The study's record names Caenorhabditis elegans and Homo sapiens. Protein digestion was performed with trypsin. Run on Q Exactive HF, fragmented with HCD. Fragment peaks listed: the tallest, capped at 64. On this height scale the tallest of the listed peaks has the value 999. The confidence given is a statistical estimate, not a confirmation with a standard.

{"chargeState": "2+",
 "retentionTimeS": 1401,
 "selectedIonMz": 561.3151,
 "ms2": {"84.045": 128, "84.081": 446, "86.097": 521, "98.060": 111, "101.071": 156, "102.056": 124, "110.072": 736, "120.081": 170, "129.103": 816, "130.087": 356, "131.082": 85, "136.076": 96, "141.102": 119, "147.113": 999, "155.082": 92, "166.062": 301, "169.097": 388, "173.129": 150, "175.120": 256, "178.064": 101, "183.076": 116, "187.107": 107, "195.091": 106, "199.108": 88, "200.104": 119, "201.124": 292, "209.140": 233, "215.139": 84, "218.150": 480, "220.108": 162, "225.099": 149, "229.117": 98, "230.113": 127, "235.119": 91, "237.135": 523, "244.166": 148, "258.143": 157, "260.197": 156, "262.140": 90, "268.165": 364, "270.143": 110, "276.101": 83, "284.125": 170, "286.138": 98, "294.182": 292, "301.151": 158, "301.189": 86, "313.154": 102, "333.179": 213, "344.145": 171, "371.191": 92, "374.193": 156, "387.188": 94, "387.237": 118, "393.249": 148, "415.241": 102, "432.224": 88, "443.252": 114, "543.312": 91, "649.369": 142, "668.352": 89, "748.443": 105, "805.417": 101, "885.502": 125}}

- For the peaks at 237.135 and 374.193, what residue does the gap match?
  The match is histidine (H): gap 137.058, residue mass 137.059.

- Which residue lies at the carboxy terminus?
  Lysine, K.

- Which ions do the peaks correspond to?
  y1	147.11
y1-H2O	129.10
imm(H)	110.07
b2	237.14
y2	218.15
imm(K-NH3)	84.08
y1-NH3	130.09
y2-NH3	201.12
a2	209.14
imm(F)	120.08
b3	374.19
y6	649.37
y8	885.50
y8++	443.25
y7	748.44
b7	805.42
int(VFAN)	432.22

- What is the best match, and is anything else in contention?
  VHHVFANVAK 99%

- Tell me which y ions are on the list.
  y1, y2, y6, y7 and y8.